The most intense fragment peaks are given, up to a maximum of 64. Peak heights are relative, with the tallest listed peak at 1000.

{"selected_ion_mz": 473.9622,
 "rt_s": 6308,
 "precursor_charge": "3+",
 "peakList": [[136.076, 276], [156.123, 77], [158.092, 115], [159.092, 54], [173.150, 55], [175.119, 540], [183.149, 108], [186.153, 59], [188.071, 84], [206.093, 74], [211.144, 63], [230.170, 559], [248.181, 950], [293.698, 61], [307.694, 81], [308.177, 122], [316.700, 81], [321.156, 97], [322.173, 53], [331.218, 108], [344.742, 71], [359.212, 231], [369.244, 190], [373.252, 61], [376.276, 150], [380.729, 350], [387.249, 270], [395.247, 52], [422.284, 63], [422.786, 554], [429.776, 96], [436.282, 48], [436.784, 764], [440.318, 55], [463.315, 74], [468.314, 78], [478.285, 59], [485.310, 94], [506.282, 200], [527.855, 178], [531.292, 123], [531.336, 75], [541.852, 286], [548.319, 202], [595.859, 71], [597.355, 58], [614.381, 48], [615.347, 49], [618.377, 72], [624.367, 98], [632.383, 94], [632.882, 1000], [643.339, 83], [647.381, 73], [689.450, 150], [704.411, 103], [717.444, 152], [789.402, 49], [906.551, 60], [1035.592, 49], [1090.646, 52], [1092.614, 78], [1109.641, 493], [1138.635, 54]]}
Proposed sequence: (tmt)-EK(tmt)GVPLYR
Assignment confidence: secure, 99%
Chemical formula: C60[13C]8H112N14[15N]2O16
Precursor error: -0.3 ppm
Backbone bonds with an ion: 7 of 7
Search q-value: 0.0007
Cleavage: one end was not made by the enzyme
Fragment annotation: 175.119 y1, 548.319 y4, 647.381 y5, 704.411 y6, 531.336 y7^2+, 359.212 b1, 387.249 b3^2+, 436.784 b4^2+, 485.310 b5^2+, 541.852 b6^2+, 158.092 y1-NH3, 321.156 y2-NH3, 531.292 y4-NH3, 614.381 b7-H2O^2+, 331.218 a1, 136.076 imm. Y, 230.170 cleaved tag

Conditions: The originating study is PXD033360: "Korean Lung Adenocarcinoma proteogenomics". The sample is from Homo sapiens. Experimental condition: material: lung tissue; clinical group: never-smoker lung adenocarcinoma without EGFR or ALK alteration; extract: tryptic peptides, high-pH reversed-phase fraction, global proteome; fraction: 7. Proteolysis was carried out with trypsin. Data were collected with HCD fragmentation on Q Exactive.